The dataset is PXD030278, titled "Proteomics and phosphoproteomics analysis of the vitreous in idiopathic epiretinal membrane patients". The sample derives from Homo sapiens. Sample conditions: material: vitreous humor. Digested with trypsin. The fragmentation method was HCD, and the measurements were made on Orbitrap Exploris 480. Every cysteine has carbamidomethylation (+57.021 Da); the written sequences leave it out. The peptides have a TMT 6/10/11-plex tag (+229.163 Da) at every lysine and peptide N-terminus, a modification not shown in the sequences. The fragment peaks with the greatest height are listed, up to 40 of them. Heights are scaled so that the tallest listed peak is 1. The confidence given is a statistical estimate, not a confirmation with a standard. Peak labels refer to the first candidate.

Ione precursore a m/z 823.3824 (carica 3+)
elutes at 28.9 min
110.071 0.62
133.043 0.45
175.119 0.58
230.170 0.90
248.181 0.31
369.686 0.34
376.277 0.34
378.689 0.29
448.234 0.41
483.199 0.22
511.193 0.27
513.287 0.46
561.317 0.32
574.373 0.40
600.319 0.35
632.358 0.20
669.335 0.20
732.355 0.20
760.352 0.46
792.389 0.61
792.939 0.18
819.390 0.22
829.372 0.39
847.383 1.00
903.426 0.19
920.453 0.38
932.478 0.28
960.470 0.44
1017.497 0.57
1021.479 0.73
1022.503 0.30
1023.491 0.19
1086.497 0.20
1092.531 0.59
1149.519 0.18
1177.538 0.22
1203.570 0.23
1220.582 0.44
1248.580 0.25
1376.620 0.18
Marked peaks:
175.119,y1 +R
448.234,y3 +CL
561.317,y4 +L
632.358,y5 +A
792.389,y6 +C
920.453,y7 +Q
1021.479,y8 +T
1092.531,y9 +A
1220.582,y10 +Q
513.287,b3 +GPE
600.319,b4 +S
760.352,b5 +C
847.383,b6 +S
960.470,b7 +L
1017.497,b8 +G
1177.538,b9 +C
1376.620,b11 +AQ
903.426,y7-NH3
1203.570,y10-NH3
829.372,b6-H2O
732.355,a5
819.390,a6
932.478,a7
1149.519,a9
133.043,C(cam) immonium
230.170,whole tag
Putative peptide: GPESCSLGCAQATQCALCLR - 99%
Theoretical neutral mass: 2467.1279 Da
Matched intensity: 73%
From protein: Multiple epidermal growth factor-like domains protein 8 (MEGF8, Q7Z7M0)
Location: 2113-2132
Order not shown by the fragments: G1-E3, C18-L19